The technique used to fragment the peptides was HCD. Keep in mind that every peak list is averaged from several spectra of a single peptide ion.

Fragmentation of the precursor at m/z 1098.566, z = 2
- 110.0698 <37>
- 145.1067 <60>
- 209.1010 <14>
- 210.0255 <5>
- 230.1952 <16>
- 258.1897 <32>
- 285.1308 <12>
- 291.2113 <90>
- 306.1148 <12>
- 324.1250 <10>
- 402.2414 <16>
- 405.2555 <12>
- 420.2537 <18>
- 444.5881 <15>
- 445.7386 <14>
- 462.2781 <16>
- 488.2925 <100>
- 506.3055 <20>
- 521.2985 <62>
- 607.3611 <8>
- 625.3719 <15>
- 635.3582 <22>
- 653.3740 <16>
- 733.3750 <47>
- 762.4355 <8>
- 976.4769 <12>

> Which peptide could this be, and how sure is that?
#1 (itraq4)-LFTFHADIC(cam)TLPDTEK(itraq4), 99%

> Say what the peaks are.
  110.07 H immonium
  145.11 tag ion
  209.10 int. HA
  230.20 a1
  258.19 b1
  285.13 int. FH
  291.21 y1
  324.13 int. HAD
  402.24 y2-18
  405.26 b2
  420.25 y2
  488.29 b3-18
  506.31 b3
  521.30 y3
  625.37 a4
  635.36 b4-18
  653.37 b4
  733.38 y5
  976.48 b7

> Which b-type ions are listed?
b1, b2, b3, b4 and b7.

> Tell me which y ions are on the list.
y1, y2, y3 and y5.

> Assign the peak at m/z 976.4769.
m/z 976.4769: b7, the first 7 residues (LFTFHAD), charge 1+.